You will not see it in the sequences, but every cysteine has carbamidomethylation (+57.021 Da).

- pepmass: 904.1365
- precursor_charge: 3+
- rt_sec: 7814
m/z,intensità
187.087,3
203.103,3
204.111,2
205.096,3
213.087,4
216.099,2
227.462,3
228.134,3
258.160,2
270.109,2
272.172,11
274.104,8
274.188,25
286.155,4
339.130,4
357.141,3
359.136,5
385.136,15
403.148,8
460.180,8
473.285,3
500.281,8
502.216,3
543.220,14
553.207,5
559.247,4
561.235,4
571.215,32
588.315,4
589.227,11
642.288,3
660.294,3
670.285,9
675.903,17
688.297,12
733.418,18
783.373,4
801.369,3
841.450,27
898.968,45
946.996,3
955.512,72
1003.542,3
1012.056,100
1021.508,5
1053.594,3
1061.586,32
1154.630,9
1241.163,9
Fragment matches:
ion	m/z
a2	203.103
b2-H2O	213.087
WV-CO internal	258.160
b3-H2O	270.109
TGD internal	274.104
y2	274.188
WV internal	286.155
GDW internal	359.136
b4-H2O	385.136
b4	403.148
TGDW internal	460.180
y4	500.281
a5	561.235
b5-H2O	571.215
b5	589.227
b6-H2O	670.285
y11++	675.903
b6	688.297
y12++	733.418
b7-H2O	783.373
b7	801.369
y14++	841.450
y15++	898.968
y16-NH3++	946.996
y16++	955.512
y17-NH3++	1003.542
y17++	1012.056
y18++	1061.586
y19++	1154.630
Sequence: ETGDWVLIDTDDVIVHVFRPEVR
Confidence: good
Mods: none
Cleavages seen: 10 of 22
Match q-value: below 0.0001
Neutral mass: 2709.388 Da

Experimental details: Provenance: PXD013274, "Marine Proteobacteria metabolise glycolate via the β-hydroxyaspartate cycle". The sample is from Paracoccus denitrificans PD1222. Conditions of this sample: strain: PD1222; material: cells; time: mid-exponential phase; extract: SDS lysate, tryptic peptides (SP3). Proteolysis was carried out with trypsin. The spectra were recorded on Q Exactive.